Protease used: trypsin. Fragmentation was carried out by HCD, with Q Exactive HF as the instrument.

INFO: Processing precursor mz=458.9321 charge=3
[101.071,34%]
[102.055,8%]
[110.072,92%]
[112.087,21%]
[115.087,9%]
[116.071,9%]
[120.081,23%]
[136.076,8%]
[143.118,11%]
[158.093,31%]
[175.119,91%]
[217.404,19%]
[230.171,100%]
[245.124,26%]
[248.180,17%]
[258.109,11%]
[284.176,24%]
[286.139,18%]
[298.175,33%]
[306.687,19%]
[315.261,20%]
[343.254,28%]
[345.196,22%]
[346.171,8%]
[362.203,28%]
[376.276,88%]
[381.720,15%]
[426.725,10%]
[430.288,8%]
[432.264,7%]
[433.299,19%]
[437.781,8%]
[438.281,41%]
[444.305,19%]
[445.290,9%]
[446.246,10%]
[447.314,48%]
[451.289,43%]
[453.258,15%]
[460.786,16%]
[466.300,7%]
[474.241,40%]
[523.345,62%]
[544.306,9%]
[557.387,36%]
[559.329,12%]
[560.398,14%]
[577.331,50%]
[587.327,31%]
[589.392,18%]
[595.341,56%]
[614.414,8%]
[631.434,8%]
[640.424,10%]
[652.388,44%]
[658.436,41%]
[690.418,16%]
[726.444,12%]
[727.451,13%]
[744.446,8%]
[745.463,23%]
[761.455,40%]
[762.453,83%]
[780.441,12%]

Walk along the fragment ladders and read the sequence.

Taking the precursor at m/z 458.9321 with its charge of 3+, we get a neutral mass of 1373.774 Da.

y-ion series, C-terminus onward, starting at 19.018 (water plus a proton):
y1 376.276: +357.258 = K(+229.16)
y2 523.345: +147.069 = F
y3 652.388: +129.043 = E
y4 780.441: +128.053 = Q
Going from the last y ion to the whole peptide (MH+): 594.34 = an unresolved gap

From a start of one proton (1.007), the b ions read from the N-terminal end:
b1 343.254: +342.247 = L/I with the terminal +229.16
b3 595.341: +252.087 = a gap, perhaps D + H

Combined: (+229.16)-L<gap 252.087>QEFK(+229.16). These steps give only the mass of each gap. Each L may be isoleucine.

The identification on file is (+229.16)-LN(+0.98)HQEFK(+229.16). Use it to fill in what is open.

N(+0.98)H weighs 252.086, for the gap of 252.087.
Total: 1373.771 Da calculated, 1373.774 Da from the precursor.

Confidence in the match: probable
Fragment matches: 101.07 is Q immonium | 102.06 is E immonium | 110.07 is H immonium | 120.08 is F immonium | 230.17 is intact tag | 298.18 is b3(2+) | 315.26 is a1 | 343.25 is b1 | 362.20 is b4(2+) | 376.28 is y1 | 381.72 is y4-H2O(2+) | 426.73 is b5(2+) | 430.29 is a2 | 453.26 is p-NH3(3+) | 523.35 is y2 | 577.33 is b3-H2O | 595.34 is b3 | 652.39 is y3 | 780.44 is y4